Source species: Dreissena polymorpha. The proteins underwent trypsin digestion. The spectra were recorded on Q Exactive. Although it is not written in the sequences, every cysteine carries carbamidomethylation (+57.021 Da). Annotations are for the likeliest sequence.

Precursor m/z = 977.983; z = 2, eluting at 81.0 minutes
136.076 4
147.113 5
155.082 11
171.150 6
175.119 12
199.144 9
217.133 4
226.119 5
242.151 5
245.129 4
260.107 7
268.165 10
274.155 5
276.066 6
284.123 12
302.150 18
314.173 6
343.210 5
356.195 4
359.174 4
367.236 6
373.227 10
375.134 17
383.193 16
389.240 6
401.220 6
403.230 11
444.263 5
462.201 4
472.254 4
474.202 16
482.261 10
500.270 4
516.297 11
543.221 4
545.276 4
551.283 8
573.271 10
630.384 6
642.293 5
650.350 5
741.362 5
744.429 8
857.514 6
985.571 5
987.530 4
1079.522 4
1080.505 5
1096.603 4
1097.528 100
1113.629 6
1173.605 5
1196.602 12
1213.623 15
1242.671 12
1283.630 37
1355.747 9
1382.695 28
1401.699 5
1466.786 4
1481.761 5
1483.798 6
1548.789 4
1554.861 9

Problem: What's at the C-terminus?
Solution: R, arginine.

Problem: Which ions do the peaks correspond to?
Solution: a2 = 171.150, y1 = 175.119, b2 = 199.144, int(CV) = 260.107, int(DC) = 276.066, b3 = 314.173, int(CVV) = 359.174, int(VDC) = 375.134, y3 = 403.230, b4 = 474.202, a5 = 545.276, b5 = 573.271, b7-H2O = 741.362, y9-H2O = 1079.522, y9-NH3 = 1080.505, y9 = 1097.528, y10 = 1196.602, y11 = 1283.630, y12 = 1382.695, y13 = 1481.761

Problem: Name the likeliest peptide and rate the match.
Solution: VVDCVVSVPSFFTDVER
Match probability: 99%

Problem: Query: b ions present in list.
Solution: b2, b3, b4 and b5.

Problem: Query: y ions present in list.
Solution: y1, y3, y9, y10, y11, y12 and y13.